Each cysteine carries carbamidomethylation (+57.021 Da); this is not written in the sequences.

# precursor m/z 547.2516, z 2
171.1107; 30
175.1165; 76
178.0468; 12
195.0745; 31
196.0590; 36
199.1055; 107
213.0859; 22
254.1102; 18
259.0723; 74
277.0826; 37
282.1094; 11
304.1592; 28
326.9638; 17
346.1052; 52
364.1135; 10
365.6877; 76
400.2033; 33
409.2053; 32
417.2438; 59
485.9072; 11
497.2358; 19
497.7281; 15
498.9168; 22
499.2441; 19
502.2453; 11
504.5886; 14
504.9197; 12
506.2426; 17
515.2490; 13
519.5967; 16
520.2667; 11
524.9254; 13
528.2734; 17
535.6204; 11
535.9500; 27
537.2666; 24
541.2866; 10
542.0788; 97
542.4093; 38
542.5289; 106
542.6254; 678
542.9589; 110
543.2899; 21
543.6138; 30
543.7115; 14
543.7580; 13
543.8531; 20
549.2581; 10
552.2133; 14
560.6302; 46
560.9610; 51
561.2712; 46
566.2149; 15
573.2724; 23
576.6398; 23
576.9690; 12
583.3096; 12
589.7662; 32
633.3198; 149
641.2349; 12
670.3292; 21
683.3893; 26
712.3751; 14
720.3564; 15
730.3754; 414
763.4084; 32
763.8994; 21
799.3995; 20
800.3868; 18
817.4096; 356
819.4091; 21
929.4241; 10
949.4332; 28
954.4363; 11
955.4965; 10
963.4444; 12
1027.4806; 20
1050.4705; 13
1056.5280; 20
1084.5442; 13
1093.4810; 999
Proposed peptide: EM(ox)SPSELER
Estimated probability: 90%
Calculated monoisotopic mass: 1092.4757 Da; Error: +11.8 ppm; Explained intensity: 53%; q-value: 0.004; Protein's organism: Cuniculiplasma divulgatum; Neutral mass: 1092.489 Da; Order not shown by the fragments: E1-M2, S5-E6
Fragment matches:
- y1, 175.12
- y2, 304.16
- y3, 417.24
- y5, 633.32
- y6, 730.38
- y6^2, 365.69
- y7, 817.41
- y7^2, 409.21
- b2, 277.08
- b3, 364.11
- y4-18, 528.27
- y6-18, 712.38
- y7-18, 799.40
- y7-17, 800.39
- y7-18^2, 400.20
- b2-64, 213.09
- b2-18, 259.07
- b3-18, 346.11
- prec, 1093.48

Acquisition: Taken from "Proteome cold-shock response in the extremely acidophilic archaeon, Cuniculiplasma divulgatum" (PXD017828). The sample was sourced from Cuniculiplasma divulgatum. Recorded for this sample: strain: S5 (JCM 30642T); material: cells; medium: modified DSMZ medium 88. Peptides were produced with trypsin as the protease.